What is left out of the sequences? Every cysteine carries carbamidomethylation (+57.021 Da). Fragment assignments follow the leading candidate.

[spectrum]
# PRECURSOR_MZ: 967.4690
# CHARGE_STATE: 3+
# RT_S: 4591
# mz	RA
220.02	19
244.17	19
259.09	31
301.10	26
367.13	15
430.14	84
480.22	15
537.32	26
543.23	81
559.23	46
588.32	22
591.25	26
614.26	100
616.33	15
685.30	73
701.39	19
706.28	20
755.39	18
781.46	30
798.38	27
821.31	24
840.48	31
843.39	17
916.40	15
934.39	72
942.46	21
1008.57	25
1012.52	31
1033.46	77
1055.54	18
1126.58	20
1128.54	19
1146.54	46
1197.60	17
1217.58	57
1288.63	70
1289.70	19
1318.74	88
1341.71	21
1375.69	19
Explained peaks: none
First choice: unassigned
Measured neutral mass: 2899.385 Da

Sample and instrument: The specimen is from Homo sapiens. The digest was prepared with trypsin. Acquired on Q Exactive HF with HCD.